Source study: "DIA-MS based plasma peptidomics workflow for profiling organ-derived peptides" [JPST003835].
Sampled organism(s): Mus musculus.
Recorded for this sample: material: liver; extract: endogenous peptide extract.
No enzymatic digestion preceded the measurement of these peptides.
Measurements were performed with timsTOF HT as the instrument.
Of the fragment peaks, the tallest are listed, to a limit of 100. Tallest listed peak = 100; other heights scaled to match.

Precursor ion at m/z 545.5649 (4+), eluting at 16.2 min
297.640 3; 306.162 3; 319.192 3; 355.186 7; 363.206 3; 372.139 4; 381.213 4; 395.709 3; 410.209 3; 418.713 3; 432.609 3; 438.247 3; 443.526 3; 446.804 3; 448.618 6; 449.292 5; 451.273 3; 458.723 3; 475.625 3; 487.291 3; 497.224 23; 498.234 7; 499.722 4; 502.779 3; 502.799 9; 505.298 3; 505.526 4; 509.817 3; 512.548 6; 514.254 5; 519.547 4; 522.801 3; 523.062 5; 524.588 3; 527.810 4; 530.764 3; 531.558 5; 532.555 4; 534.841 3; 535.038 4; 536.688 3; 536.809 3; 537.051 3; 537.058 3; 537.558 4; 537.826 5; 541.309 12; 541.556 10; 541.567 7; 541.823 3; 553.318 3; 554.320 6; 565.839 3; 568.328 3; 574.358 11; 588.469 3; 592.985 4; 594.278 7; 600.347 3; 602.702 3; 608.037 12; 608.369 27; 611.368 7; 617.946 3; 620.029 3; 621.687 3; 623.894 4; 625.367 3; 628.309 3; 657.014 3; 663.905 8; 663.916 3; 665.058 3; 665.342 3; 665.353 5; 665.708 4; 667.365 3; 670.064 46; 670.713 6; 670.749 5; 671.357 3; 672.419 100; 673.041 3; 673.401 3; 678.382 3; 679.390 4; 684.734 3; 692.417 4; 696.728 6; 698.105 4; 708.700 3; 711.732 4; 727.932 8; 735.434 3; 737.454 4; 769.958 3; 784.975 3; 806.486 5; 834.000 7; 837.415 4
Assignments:
- 381.213: y3+ +SFK
- 806.486: y7+
- 574.358: y10++ +KGR
- 623.894: y11++ +V
- 672.419: y12++ +P
- 448.618: y12+++
- 784.975: y14++ +PQ
- 608.037: y16+++ +RP
- 670.064: y17+++ +W
- 502.799: y17++++
- 514.254: b4+
- 306.162: b5++ +P
- 418.713: b7++ +PQ
- 600.347: b16+++
- 678.382: b18+++ +SF
- 363.206: y3-H2O+
- 565.839: y10-NH3++
- 663.905: y12-NH3++
- 727.932: y13-NH3++
- 497.224: b4-NH3+
- 594.278: b5-NH3+
- 297.640: b5-NH3++
- 458.723: b8-NH3++
- 541.309: parent-NH3++++
- 541.556: parent-NH3++++ 13C
Best candidate: GNWRPPQPVKGRVVRASFK [secure]
Formula: C99H159N33O23; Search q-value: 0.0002; Protein match: Carbonic anhydrase 3 (Ca3, P16015); Protein positions: 242-260; Protein's organism: Mus musculus